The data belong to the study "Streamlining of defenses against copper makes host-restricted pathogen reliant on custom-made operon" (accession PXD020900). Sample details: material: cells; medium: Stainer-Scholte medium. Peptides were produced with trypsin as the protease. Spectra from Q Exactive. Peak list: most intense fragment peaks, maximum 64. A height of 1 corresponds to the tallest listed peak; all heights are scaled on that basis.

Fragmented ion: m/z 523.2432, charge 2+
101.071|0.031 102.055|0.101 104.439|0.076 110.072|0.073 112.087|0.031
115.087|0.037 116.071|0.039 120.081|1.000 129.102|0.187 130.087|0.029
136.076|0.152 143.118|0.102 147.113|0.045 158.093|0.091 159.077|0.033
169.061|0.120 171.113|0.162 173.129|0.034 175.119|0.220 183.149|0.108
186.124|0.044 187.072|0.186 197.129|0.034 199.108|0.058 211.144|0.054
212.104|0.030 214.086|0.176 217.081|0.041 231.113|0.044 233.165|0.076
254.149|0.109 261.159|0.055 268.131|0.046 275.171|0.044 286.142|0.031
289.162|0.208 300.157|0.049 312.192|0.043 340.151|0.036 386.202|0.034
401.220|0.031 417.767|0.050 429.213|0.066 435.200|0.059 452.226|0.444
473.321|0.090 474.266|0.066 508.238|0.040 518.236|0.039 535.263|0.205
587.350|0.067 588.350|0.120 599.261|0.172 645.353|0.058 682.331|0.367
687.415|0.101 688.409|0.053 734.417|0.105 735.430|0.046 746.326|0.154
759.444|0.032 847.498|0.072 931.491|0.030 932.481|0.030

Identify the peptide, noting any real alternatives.
EGIFM(ox)YGGR
Posterior probability: 0.99

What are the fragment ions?
120.081,Imm-F
452.226,y4
682.331,y6-CH4SO
175.119,y1
289.162,y3
535.263,y5-CH4SO
187.072,b2
599.261,y5
171.113,int. GI
746.326,y6
136.076,Imm-Y
169.061,b2-H2O
143.118,int. GI-CO
102.055,a1
158.093,y1-NH3
233.165,int. IF-CO
429.213,b4-H2O
435.200,y4-NH3
261.159,int. IF
300.157,b3
159.077,a2
112.087,Imm-R-NH3

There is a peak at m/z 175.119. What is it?
The peak at m/z 175.119 comes from y1, that is, the last residue (R), charge 1+.

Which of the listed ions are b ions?
b2 and b3.

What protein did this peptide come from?
sn-glycerol-3-phosphate-binding periplasmic protein UgpB (L490_2727, A0ABR4RK66), residues 244 to 252.